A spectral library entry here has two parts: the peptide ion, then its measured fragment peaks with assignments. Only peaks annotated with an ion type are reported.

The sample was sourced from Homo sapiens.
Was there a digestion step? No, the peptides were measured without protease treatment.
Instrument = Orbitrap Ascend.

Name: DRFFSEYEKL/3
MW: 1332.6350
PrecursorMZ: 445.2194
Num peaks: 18
120.081 999 Imm-F
132.102 165 y1
136.076 553 Imm-Y
255.109 256 b2-NH3
260.197 480 y2
272.136 311 b2
371.229 174 y3-H2O
389.240 188 y3
419.204 551 b3
538.277 542 a4
552.303 549 y4
566.272 542 b4
635.294 503 b5-H2O
653.301 299 b5
663.333 186 y5-H2O
681.345 119 y5
768.379 160 y6
782.346 346 b6
ID confidence: very strong

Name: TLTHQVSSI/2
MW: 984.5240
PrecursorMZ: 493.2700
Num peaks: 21
110.071 206 Imm-H
132.102 421 y1
147.076 115 internal-SS-CO
175.072 119 internal-SS
187.144 999 a2
201.123 152 y2-H2O
215.139 194 b2
219.134 842 y2
239.114 198 internal-TH
306.166 120 y3
367.173 171 internal-THQ
453.246 185 b4
466.240 262 internal-THQV
581.306 622 b5
662.362 160 b6-H2O
680.374 949 b6
749.396 758 b7-H2O
767.406 618 b7
771.401 447 y7
836.427 840 b8-H2O
854.439 469 b8
ID confidence: very strong

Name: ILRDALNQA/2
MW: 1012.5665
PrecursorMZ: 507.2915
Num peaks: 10
199.181 64 a2
200.103 149 y2-H2O
201.087 154 y2-NH3
569.342 246 b5
654.431 390 a6
682.427 520 b6
768.469 76 a7
796.469 999 b7
882.471 399 y8-H2O
924.526 176 b8
ID confidence: very strong